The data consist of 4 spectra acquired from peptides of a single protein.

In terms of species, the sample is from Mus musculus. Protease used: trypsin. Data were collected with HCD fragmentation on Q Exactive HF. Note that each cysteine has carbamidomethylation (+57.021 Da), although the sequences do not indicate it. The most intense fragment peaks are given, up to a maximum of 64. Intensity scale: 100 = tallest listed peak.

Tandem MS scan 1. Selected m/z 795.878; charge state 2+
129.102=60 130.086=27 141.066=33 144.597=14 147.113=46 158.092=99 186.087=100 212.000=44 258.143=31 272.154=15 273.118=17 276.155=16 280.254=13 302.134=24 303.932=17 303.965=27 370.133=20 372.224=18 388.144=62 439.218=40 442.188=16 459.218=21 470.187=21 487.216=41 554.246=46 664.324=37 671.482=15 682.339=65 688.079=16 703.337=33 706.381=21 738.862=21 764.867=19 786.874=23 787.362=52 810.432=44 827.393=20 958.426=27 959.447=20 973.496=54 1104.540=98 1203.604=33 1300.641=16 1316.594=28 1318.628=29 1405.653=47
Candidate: NASDVMYKKDYEK (secure, 99%)
Interpreted peaks:
y1-H2O	129.10
y1-NH3	130.09
y1	147.11
a2	158.09
b2	186.09
y2-H2O	258.14
b3	273.12
y2	276.16
internal SDV	302.13
b4-H2O	370.13
internal KKD	372.22
b4	388.14
y3	439.22
a5	459.22
b5-NH3	470.19
b5	487.22
y4	554.25
y5-H2O	664.32
y5	682.34
y11++	703.34
y12++	738.86
precursor-H2O++	786.87
precursor-NH3++	787.36
y6	810.43
y7	973.50
y8	1104.54
y9	1203.60
y10	1318.63
y11	1405.65

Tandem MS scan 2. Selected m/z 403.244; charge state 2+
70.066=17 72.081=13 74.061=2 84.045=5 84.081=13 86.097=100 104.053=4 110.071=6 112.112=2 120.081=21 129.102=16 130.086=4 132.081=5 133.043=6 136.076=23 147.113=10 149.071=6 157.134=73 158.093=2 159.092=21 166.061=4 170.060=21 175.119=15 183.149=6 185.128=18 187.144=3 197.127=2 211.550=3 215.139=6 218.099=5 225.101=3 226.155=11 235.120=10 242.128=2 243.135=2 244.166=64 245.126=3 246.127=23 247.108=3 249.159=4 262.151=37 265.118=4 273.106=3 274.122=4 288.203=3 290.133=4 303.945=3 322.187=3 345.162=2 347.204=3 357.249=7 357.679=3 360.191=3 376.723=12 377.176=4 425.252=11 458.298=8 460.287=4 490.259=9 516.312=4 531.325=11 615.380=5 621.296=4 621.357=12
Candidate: ALYTLPK (secure, 99%)
Interpreted peaks:
imm P	70.07
imm T	74.06
imm K-NH3	84.08
imm L/I	86.10
y1-H2O	129.10
y1-NH3	130.09
imm Y	136.08
y1	147.11
a2	157.13
b2	185.13
internal TL-CO	187.14
internal TL-H2O	197.13
internal TL	215.14
y2-H2O	226.16
y2	244.17
internal YT-H2O	247.11
internal YT	265.12
y3	357.25
y4	458.30
y5	621.36

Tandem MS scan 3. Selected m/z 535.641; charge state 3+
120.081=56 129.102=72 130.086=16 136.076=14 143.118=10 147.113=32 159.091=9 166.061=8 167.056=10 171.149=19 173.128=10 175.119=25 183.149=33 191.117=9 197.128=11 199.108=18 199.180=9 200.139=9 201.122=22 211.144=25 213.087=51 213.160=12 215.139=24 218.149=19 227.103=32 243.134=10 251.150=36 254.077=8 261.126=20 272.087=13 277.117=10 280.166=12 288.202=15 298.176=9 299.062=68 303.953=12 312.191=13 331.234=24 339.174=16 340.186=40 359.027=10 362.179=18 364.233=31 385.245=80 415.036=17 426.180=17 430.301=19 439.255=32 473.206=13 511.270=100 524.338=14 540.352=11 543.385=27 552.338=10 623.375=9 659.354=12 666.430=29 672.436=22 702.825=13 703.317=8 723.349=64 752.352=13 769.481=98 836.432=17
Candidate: IHIM[Oxidation]PDIPEIVLAK (secure, 99%)
Interpreted peaks:
y1-H2O	129.10
y1-NH3	130.09
y1	147.11
internal IP-CO	183.15
internal PE-CO	199.11
y2-H2O	200.14
y2-NH3	201.12
internal IP	211.14
internal PD	213.09
internal IV	213.16
internal EI-CO	215.14
y2	218.15
internal PE	227.10
internal EI	243.13
b2	251.15
internal IM[Oxidation]	261.13
y3	331.23
internal IPE	340.19
b6++	362.18
b3	364.23
y7++	385.25
y4	430.30
internal PEIV	439.26
internal IM[Oxidation]PD	473.21
b4	511.27
y5	543.39
internal PEIVL	552.34
internal PEIVLA	623.38
b6-CH4SO	659.35
b6	723.35
y7	769.48
b7	836.43

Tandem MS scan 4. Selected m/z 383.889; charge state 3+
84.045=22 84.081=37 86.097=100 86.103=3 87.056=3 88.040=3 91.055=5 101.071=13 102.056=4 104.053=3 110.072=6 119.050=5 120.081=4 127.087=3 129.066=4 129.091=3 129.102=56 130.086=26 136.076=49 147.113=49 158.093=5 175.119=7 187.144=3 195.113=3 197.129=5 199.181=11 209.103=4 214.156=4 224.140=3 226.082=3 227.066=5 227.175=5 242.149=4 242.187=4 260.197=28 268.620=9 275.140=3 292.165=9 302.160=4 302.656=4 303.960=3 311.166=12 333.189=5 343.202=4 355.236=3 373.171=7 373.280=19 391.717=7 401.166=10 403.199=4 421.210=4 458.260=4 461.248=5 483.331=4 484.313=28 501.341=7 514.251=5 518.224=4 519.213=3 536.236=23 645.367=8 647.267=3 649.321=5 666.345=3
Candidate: YKEDLQILK (secure, 99%)
Interpreted peaks:
imm E-H2O	84.05
imm K-NH3	84.08
imm L/I	86.10
imm D	88.04
imm Q	101.07
imm E	102.06
y1-H2O	129.10
y1-NH3	130.09
imm Y	136.08
y1	147.11
y3++	187.14
internal IL-CO	199.18
internal LQ-CO	214.16
internal IL	227.18
internal LQ	242.15
y2-H2O	242.19
y2	260.20
b4++	268.62
b2-NH3	275.14
b2	292.17
internal LQI	355.24
internal KED	373.17
y3	373.28
b3-H2O	403.20
b3	421.21
y4-H2O	483.33
y4-NH3	484.31
y4	501.34
b4-H2O	518.22
b4-NH3	519.21
b4	536.24
b5	649.32

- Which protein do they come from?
  Nebulin (Neb, A0A571BF58).